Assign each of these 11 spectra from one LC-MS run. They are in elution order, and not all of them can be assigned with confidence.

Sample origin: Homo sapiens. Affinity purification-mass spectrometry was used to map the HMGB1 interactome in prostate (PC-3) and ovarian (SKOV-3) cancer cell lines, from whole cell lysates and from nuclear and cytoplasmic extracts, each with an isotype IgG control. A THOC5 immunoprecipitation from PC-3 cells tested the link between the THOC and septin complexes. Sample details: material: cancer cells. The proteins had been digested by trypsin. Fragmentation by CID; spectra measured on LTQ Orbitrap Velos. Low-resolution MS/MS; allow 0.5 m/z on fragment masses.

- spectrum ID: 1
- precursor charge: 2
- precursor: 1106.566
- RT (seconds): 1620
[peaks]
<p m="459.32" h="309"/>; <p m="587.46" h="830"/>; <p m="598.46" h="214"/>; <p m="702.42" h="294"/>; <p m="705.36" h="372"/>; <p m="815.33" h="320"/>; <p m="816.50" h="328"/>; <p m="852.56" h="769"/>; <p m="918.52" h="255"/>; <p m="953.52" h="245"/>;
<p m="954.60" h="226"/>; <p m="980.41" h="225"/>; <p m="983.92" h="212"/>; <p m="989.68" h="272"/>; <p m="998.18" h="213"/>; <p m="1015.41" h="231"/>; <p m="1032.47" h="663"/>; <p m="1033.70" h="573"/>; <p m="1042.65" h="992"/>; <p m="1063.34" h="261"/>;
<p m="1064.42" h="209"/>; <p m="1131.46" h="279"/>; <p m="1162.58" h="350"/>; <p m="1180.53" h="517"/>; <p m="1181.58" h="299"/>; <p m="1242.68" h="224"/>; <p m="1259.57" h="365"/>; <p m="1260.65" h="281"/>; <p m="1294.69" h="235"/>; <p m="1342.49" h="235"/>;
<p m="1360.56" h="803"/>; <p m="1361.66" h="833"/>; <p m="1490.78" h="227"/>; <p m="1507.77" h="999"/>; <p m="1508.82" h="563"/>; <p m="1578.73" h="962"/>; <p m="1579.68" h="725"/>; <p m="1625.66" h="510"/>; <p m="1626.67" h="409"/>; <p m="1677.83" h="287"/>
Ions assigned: 1507.77: y14, 1042.65: y20 2+, 1578.73: y15, 1361.66: y13 13C, 587.46: y6, 1360.56: y13, 852.56: b8, 1579.68: y15 13C, 1032.47: y10, 1508.82: y14 13C, 1180.53: b11, 1625.66: b15, 1626.67: b15 13C, 705.36: b7, 1259.57: y12, 1162.58: b11-H2O, 459.32: y5, 1181.58: b11 13C, 702.42: y7, 1677.83: y16, 1260.65: y12 13C, 1131.46: y11, 1063.34: b10-H2O, 918.52: y9, 953.52: b9, 1294.69: b12, 1015.41: y10-NH3, 1490.78: y14-NH3, 998.18: b19 2+
Peptide: KTCTTVAFTQVNSEDKGALAK, probability 0.90

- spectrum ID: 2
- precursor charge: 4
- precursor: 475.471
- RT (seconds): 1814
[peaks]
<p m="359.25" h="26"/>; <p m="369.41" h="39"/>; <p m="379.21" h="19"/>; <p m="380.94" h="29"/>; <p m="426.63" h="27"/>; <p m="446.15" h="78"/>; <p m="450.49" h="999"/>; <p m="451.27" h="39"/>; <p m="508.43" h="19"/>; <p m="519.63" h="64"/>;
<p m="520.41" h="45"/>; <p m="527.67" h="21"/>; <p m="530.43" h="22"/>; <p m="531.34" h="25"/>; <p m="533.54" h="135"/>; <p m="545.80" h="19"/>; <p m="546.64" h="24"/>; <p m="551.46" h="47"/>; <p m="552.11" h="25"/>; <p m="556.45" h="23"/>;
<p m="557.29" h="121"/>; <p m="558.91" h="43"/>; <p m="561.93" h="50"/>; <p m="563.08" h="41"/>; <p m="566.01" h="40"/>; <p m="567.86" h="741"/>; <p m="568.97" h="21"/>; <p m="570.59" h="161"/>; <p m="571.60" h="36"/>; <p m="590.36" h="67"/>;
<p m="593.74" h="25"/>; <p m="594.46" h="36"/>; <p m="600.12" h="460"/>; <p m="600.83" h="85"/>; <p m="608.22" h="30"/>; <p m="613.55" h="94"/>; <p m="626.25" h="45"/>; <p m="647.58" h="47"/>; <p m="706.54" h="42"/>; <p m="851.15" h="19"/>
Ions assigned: 567.86: y14 3+, 600.12: y15 3+, 570.59: y8 2+, 533.54: y13 3+, 706.54: y11 2+, 359.25: b4
Peptide: TPCGEGSKTWDRFQMR, probability 0.90

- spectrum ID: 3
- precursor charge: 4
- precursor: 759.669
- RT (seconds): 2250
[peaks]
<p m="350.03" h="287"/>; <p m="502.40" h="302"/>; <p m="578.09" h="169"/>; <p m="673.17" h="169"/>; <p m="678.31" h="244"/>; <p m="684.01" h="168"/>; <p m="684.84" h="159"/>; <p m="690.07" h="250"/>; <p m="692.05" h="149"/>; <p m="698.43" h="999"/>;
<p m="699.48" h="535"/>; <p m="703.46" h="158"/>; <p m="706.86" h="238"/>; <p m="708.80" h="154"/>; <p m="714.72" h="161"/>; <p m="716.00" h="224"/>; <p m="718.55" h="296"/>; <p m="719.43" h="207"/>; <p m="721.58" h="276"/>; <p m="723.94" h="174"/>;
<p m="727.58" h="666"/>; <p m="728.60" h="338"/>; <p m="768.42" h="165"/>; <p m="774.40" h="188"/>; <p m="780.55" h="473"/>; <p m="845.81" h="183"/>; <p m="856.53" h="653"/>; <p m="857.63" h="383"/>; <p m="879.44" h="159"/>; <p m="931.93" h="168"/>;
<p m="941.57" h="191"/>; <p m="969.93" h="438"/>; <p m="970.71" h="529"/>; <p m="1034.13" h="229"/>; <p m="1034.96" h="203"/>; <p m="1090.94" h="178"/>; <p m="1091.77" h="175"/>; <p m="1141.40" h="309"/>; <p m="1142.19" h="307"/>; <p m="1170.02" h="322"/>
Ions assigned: 698.43: y6, 727.58: b21 3+, 856.53: y8, 699.48: y6 13C, 780.55: b23 3+, 857.63: y8 13C, 1170.02: b23 2+, 1141.40: b22 2+, 502.40: y4, 350.03: y6 2+, 690.07: b20 3+, 706.86: b14 2+, 1034.13: b20 2+, 941.57: y17 2+, 845.81: b25 3+, 1090.94: b21 2+, 578.09: b12 2+, 692.05: y13 2+
Peptide: KPSAPKKGDSSAEELKLATQLTGPVMPVR, probability 0.90

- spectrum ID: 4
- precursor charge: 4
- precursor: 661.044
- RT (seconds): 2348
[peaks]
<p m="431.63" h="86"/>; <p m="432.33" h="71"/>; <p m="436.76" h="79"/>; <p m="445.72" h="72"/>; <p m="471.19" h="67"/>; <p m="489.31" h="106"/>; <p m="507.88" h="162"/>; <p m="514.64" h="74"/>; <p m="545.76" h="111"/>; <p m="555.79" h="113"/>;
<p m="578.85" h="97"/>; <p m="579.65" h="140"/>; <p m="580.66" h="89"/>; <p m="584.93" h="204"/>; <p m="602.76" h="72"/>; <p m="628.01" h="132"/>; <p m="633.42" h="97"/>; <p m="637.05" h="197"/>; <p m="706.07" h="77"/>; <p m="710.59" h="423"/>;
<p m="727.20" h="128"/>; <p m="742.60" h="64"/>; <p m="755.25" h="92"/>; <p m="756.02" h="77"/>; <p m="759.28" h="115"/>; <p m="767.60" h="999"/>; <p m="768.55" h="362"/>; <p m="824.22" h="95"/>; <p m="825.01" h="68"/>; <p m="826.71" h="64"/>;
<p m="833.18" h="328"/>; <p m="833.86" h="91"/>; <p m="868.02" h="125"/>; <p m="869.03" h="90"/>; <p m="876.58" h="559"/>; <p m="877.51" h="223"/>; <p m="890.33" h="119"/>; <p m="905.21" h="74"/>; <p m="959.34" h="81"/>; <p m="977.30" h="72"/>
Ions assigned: 767.60: y14 2+, 876.58: y16 2+, 710.59: y13 2+, 833.18: y15 2+, 584.93: y16 3+, 637.05: y12 2+, 628.01: y12-H2O 2+, 727.20: b8, 890.33: b9, 555.79: y15 3+, 489.31: b10 2+, 959.34: b10-H2O, 445.72: b9 2+, 602.76: b12-H2O 2+, 977.30: b10, 742.60: b14 2+
Peptide: GGHMDDGGYSMNFNMSSSRGPLPVK, probability 0.90

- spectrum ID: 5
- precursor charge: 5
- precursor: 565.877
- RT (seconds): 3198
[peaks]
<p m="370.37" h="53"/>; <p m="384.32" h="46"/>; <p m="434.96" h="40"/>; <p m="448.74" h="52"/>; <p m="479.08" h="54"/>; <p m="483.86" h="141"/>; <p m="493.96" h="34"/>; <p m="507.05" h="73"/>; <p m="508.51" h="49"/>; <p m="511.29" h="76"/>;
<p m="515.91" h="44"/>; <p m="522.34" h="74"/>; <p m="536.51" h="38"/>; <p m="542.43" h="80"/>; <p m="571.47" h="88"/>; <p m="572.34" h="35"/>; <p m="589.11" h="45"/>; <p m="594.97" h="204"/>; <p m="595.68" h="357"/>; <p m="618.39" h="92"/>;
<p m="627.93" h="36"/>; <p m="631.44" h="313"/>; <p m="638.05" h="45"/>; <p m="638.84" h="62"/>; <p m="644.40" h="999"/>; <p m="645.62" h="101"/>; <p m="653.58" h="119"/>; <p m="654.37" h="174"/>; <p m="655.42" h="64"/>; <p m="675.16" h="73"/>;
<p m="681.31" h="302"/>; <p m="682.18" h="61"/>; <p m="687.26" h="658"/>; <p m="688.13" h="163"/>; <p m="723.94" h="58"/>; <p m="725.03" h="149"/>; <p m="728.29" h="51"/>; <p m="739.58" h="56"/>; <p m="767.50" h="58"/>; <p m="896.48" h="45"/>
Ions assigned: 644.40: y17 3+, 687.26: y18 3+, 594.97: y16 3+, 654.37: b6, 725.03: y19 3+, 571.47: y15 3+, 655.42: b6 13C, 767.50: b7
Peptide: SKGYAFIEFASFEDAKEALNSCNKR, probability 0.90

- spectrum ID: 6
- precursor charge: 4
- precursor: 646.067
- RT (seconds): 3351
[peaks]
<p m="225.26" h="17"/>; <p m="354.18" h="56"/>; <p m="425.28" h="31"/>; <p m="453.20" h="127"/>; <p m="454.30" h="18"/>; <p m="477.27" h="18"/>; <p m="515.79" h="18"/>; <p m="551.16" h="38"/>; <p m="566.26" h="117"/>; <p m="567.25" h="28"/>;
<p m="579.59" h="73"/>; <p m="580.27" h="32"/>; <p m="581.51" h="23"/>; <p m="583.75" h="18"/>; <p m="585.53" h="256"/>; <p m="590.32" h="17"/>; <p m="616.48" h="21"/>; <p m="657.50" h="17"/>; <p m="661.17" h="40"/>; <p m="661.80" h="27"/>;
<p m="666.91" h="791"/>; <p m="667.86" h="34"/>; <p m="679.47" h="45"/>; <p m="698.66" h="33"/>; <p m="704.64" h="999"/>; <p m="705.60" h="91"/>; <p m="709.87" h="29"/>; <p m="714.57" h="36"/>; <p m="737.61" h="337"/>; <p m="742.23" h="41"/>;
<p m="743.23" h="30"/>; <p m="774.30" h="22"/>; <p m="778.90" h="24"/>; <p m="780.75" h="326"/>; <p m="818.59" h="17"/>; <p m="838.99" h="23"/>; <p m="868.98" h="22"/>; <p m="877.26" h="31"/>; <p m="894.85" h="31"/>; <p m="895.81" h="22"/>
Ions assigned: 704.64: y19 3+ or y13 2+, 666.91: y18 3+, 737.61: y20 3+, 780.75: y21 3+, 585.53: y16 3+, 453.20: b4-H2O, 566.26: b5-H2O, 354.18: b3-H2O, 679.47: b6-H2O, 742.23: y7, 567.25: b5-H2O 13C, 454.30: b4-H2O 13C
Peptide: ELEVLLMCNKSYCAEIAHNVSSK, probability 0.90

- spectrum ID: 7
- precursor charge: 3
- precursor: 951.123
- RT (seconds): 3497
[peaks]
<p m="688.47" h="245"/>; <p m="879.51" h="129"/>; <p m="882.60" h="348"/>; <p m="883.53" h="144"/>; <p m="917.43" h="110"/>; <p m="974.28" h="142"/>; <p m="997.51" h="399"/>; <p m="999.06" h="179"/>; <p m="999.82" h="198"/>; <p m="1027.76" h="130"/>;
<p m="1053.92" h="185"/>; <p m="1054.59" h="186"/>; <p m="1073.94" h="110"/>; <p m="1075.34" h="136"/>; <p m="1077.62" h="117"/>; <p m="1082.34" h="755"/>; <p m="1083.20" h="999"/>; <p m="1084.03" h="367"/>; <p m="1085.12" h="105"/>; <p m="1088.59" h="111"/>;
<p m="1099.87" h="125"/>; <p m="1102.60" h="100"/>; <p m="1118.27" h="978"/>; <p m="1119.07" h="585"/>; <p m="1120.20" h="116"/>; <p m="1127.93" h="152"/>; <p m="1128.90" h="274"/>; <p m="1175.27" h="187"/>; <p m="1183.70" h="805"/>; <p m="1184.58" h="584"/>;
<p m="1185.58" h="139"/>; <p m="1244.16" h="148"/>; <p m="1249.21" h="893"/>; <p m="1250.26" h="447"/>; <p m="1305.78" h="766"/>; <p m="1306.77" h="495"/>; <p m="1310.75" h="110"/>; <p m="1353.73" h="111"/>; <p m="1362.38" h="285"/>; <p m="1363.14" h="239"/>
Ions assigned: 1118.27: y22 2+, 1249.21: y24 2+, 1183.70: y23 2+, 1305.78: y25 2+, 1082.34: y11 or y21 2+, 997.51: y19 2+, 882.60: y17 2+, 1362.38: y26 2+, 688.47: b6, 1053.92: y20 2+, 1244.16: b24 2+, 1088.59: b10
Peptide: KLLMMAGIDDCYTSARGCTATLGNFAK, probability 0.90

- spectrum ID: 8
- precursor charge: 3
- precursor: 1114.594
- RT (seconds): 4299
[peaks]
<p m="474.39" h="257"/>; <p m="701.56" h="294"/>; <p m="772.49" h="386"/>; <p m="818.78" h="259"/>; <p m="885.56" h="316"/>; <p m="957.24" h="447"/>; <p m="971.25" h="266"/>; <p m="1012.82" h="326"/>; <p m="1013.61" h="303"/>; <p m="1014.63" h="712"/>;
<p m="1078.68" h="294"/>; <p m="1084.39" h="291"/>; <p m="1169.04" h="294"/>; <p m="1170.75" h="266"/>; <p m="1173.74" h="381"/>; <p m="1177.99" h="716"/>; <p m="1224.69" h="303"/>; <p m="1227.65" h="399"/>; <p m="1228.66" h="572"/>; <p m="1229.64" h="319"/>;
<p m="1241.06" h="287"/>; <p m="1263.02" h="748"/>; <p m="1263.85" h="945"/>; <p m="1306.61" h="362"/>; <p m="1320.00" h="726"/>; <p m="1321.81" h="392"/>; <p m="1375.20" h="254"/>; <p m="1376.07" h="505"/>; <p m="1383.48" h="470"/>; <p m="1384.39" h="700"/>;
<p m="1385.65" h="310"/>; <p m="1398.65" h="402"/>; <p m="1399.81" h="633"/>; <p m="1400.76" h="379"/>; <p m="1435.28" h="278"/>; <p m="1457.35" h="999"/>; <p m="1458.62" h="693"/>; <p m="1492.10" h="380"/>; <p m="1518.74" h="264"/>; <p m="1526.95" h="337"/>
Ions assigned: 1263.02: y23 2+, 1177.99: y21 2+, 1014.63: y27 3+, 1228.66: y11, 1383.48: y25 2+, 1227.65: y22 2+, 772.49: y7, 1526.95: y14, 1229.64: y11 13C, 885.56: y8, 1385.65: b25 2+, 1013.61: y9, 1169.04: y21-H2O 2+ or y21-NH3 2+, 701.56: y6, 1170.75: b11-H2O, 818.78: y22 3+, 474.39: y4
Peptide: ATEKFQLAVEALEQEKQGLQSQIAQVLEGR, probability 0.90

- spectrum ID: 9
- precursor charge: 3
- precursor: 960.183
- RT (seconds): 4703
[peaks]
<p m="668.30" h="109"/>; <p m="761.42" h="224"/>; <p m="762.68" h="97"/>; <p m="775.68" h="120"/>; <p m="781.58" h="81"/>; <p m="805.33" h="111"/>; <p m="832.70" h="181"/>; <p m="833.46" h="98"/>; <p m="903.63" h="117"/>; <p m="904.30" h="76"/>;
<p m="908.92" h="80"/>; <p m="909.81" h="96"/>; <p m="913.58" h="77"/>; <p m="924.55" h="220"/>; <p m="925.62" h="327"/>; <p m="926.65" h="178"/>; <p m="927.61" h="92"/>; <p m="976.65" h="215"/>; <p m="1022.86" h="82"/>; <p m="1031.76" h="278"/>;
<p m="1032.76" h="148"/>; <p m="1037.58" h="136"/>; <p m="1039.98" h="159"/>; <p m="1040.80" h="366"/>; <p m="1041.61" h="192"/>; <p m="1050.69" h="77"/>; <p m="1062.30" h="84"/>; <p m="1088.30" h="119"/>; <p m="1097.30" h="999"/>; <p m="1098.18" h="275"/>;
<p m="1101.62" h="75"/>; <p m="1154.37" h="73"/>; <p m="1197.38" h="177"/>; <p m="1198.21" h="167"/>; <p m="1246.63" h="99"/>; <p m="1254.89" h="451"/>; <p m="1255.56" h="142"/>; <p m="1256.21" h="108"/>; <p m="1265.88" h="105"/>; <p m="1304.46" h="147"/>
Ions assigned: 1097.30: y19 2+, 1254.89: y22 2+, 1040.80: y18 2+, 925.62: y16 2+, 761.42: y6, 924.55: y7, 976.65: y17 2+, 1197.38: y21 2+, 1304.46: y23 2+, 1037.58: y8, 775.68: y13 2+, 903.63: y24 3+, 668.30: b7-H2O or y11 2+, 1050.69: b20-H2O 2+
Peptide: GLTVDSILQTDDATLGKLIYPVGFWR, probability 0.90

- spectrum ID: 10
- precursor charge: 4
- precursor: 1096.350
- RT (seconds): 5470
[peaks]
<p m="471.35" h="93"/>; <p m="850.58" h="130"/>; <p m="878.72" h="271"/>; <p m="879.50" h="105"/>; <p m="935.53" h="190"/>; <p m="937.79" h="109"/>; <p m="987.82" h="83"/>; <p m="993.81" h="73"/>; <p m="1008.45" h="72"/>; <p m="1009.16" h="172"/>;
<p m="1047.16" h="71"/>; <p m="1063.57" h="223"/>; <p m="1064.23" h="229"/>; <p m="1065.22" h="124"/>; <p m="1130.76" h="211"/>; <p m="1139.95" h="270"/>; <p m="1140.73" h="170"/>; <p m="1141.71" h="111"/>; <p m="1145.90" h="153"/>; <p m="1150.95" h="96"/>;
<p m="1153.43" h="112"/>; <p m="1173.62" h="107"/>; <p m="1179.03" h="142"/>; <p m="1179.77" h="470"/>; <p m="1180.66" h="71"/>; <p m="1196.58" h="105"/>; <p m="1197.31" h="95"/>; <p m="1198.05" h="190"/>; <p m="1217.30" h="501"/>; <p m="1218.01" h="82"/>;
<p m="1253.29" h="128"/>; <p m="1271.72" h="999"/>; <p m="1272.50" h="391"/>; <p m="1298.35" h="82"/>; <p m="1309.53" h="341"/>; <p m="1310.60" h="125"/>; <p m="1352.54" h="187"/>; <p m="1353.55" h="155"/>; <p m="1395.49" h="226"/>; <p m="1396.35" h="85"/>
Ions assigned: 878.72: y16 2+ or y23 3+, 1139.95: y20 2+, 1063.57: y28 3+, 1179.03: y31 3+, 1196.58: y21 2+, 471.35: y4, 1008.45: y18 2+
Peptide: SLEEIYLFSLPIKESEIIDFFLGASLKDEVLKIMPVQK, probability 0.60

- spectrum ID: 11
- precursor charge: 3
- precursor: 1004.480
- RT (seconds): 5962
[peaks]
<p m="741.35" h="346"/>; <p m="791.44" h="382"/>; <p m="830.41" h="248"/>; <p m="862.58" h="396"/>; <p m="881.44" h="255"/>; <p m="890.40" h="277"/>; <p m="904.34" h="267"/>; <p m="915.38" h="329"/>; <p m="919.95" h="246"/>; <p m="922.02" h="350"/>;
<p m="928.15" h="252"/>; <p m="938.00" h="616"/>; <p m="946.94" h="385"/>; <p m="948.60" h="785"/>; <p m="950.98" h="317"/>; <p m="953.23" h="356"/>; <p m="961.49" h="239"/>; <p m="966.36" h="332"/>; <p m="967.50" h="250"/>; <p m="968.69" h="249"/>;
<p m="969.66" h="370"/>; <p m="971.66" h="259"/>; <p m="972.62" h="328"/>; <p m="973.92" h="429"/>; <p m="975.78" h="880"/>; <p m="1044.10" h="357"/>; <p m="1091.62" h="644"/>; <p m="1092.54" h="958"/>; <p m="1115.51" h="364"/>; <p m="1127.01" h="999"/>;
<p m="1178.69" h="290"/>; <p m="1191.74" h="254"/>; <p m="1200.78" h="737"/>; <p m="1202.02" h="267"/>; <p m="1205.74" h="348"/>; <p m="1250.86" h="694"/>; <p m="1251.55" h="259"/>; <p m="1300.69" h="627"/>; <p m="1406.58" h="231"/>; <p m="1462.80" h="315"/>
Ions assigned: 1127.01: y20 2+, 1200.78: y21 2+, 1091.62: y19 2+, 1300.69: y23 2+, 862.58: y8, 791.44: y7, 1115.51: b11, 1251.55: y22 2+, 1191.74: y21-H2O 2+, 830.41: b8
Peptide: [+42.0106]-AQGLVTFADVAIDFSQEEWACLNSAQR, probability 0.90